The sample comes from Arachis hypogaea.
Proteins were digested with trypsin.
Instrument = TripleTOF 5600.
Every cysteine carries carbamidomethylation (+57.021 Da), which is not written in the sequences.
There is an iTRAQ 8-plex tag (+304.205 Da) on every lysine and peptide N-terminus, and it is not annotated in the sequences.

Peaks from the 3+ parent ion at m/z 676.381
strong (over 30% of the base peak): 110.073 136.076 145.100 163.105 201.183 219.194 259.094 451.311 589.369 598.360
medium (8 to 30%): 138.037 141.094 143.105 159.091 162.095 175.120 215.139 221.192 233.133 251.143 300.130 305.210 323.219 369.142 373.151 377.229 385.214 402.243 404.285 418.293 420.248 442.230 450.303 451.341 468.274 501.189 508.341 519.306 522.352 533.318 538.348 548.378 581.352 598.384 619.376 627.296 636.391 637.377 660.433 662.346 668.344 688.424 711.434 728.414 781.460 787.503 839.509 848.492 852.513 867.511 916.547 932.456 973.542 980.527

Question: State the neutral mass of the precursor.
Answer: The calculation (m/z − 1.00728) × 3 returns 2026.121 Da.

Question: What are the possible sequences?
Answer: LGNVVEGNTQIPVVQR - 99%

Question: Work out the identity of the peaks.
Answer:
y1 175.120
y3 402.243
y5 598.360
y7 839.509
b1 418.293
b3 589.369
b4 688.424
b5 787.503
b6 916.547
y3-17 385.214
y5-17 581.352
a4 660.433
whole tag 305.210

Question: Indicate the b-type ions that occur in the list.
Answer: b1, b3, b4, b5 and b6.

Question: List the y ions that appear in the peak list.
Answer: y1, y3, y5 and y7.

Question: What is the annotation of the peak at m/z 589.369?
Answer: Identity of m/z 589.369: b3 - the first 3 residues (LGN), charge 1+.

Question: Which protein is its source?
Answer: Uncharacterized protein (Ahy_A03g016720, A0A445E452), residues 365 to 380 (shared; other genes: 1).